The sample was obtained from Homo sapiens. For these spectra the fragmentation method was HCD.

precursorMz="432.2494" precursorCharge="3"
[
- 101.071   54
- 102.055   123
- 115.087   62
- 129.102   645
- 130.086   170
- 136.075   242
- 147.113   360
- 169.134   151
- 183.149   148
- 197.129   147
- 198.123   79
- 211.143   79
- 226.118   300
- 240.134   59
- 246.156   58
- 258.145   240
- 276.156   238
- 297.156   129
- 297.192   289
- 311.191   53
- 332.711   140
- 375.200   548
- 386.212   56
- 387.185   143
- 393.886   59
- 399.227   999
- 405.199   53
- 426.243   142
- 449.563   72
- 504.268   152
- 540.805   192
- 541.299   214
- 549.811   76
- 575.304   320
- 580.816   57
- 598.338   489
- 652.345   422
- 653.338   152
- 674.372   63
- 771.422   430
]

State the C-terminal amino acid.
Residue: lysine (K).

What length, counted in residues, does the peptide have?
A total of 12 residues.

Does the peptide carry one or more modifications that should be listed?
None to report.

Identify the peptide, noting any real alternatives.
VPQAKPVAVEEK - secure, 99%

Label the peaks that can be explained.
m/z 101.071: imm(Q)
m/z 102.055: imm(E)
m/z 129.102: y1-H2O
m/z 130.086: y1-NH3
m/z 147.113: y1
m/z 169.134: a2
m/z 197.129: b2
m/z 198.123: internal PQ-CO
m/z 226.118: internal PQ
m/z 258.145: y2-H2O
m/z 276.156: y2
m/z 297.156: internal PQA
m/z 297.192: a3
m/z 311.191: b6^2+
m/z 386.212: y7^2+
m/z 387.185: y3-H2O
m/z 399.227: y11^3+
m/z 405.199: y3
m/z 426.243: prec-H2O^3+
m/z 504.268: y4
m/z 540.805: y10-H2O^2+
m/z 541.299: y10-NH3^2+
m/z 549.811: y10^2+
m/z 575.304: y5
m/z 598.338: y11^2+
m/z 674.372: y6
m/z 771.422: y7